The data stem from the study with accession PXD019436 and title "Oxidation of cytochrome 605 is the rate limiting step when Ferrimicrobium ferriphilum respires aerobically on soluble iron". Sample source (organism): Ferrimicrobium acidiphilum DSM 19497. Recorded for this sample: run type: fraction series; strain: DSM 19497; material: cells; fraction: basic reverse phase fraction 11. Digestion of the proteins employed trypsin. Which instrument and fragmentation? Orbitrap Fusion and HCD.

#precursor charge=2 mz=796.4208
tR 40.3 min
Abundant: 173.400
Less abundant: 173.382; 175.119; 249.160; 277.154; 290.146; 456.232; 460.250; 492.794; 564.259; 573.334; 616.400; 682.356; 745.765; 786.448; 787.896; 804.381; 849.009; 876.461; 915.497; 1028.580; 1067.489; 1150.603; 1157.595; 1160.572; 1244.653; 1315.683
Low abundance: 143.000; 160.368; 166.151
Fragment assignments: y1 +R = 175.119; y2 +D = 290.146; y4 +GI = 460.250; y5 +L = 573.334; y7 +NV = 786.448; y8 +E = 915.497; y9 +I = 1028.580; y10 +E = 1157.595; y11 +S = 1244.653; y12 +A = 1315.683; b2 +LY = 277.154; b5 +ASE = 564.259; a2 = 249.160; parent-17^2 = 787.896
Leading candidate: LYASEIENVLGIDR
P(correct): 99%
Mods: none | Molecular formula: C70H114N18O24 | Calculated mass: 1590.8253 Da | Explained intensity: 50% | Cleavages seen: 10 of 13 | Source protein: Elongation factor 4 (lepA, A0A0D8FUR6) | Position in protein: 140-153 | Species: Ferrimicrobium acidiphilum | Observed mass: 1590.827 Da | Termini: one end was not made by the enzyme | Order not shown by the fragments: L1-Y2, N8-V9, G11-I12